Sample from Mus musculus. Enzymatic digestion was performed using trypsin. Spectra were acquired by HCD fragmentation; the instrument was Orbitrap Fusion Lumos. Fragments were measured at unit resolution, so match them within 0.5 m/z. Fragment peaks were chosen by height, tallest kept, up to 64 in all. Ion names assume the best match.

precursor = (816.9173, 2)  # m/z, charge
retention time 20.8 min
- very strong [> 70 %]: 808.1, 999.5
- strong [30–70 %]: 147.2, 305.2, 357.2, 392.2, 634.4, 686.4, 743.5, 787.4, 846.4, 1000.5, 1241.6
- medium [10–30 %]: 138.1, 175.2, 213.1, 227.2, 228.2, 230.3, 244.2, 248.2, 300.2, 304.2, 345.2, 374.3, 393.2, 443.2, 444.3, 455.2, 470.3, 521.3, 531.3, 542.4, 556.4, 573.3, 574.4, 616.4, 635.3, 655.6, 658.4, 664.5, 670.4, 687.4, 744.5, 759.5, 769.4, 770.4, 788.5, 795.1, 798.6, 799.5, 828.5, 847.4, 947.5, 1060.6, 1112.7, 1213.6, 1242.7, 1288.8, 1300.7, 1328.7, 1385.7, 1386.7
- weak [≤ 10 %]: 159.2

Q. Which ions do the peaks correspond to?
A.
147.2 y1
248.2 y2
305.2 y3
392.2 y4
521.3 y5
634.4 y6
846.4 y8
947.5 y9
1060.6 y10
1288.8 y12
244.2 b2
345.2 b3
573.3 b5
686.4 b6
787.4 b7
999.5 b9
1112.7 b10
1241.6 b11
1328.7 b12
1385.7 b13
230.3 y2-H2O
374.3 y4-H2O
616.4 y6-H2O
227.2 b2-NH3
769.4 b7-H2O
658.4 a6
759.5 a7
1213.6 a11
1300.7 a12
808.1 parent-H2O²⁺
393.2 y4 M+1
635.3 y6 M+1
687.4 b6 M+1
788.5 b7 M+1
847.4 y8 M+1
1000.5 b9 M+1
1242.7 b11 M+1
1386.7 b13 M+1

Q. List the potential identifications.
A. SRTPMITPDLESGTK [confident, 99%]

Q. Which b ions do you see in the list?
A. b2, b3, b5, b6, b7, b9, b10, b11, b12 and b13.

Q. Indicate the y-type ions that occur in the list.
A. y1, y2, y3, y4, y5, y6, y8, y9, y10 and y12.

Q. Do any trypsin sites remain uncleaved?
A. Missed cleavages: 1; C-terminal to R2.

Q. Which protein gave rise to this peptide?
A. Plexin-A1 (Plxna1, P70206), residues 1636 to 1650.